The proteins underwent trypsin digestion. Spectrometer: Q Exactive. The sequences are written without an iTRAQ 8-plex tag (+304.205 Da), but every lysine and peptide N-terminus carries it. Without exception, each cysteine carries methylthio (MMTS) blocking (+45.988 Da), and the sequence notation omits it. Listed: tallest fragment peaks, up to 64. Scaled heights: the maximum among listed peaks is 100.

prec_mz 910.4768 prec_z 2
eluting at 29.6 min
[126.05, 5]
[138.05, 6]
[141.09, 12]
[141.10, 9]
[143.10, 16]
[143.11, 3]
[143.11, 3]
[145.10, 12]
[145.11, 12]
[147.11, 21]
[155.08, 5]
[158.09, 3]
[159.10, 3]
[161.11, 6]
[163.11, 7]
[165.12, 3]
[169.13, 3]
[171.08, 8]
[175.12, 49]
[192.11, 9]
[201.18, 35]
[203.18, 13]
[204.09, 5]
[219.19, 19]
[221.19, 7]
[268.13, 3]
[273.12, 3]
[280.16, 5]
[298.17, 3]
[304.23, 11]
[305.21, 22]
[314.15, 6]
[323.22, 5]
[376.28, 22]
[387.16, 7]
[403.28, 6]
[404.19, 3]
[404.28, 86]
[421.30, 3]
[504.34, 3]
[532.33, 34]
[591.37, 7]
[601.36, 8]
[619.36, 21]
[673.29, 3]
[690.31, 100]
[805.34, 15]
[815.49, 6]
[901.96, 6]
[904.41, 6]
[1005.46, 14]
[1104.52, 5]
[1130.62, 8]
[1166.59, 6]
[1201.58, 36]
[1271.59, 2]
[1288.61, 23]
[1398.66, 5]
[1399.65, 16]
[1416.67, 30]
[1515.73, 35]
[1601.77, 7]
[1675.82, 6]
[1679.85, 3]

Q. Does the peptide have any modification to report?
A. The answer is no.

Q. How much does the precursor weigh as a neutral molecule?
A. 1818.939 Da; that is (m/z − 1.00728) times 2.

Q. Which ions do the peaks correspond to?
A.
- 175.12: y_1 +R
- 404.19: y_3 +ND
- 690.31: y_6 +GTQ
- 805.34: y_7 +D
- 904.41: y_8 +V
- 1005.46: y_9 +T
- 1104.52: y_10 +V
- 1201.58: y_11 +P
- 1288.61: y_12 +S
- 1416.67: y_13 +Q
- 404.28: b_1 +V
- 532.33: b_2 +Q
- 619.36: b_3 +S
- 815.49: b_5 +PV
- 1130.62: b_8 +TVD
- 158.09: y_1-NH3
- 273.12: y_2-NH3
- 387.16: y_3-NH3
- 673.29: y_6-NH3
- 1271.59: y_12-NH3
- 1398.66: y_13-H2O
- 1399.65: y_13-NH3
- 601.36: b_3-H2O
- 376.28: a_1
- 504.34: a_2
- 591.37: a_3
- 901.96: p-NH3^2+
- 280.16: int(PVT-H2O)
- 298.17: int(PVT)

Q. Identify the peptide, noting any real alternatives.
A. VQSPVTVDGTQNDR
Match confidence: 99%

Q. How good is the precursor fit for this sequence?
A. The calculated value is m/z 910.4762, and the resulting error is +0.7 ppm.

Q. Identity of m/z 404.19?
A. You are looking at y_3 at m/z 404.19, which corresponds to the last 3 residues (NDR), charge 1+.

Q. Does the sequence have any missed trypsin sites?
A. Zero.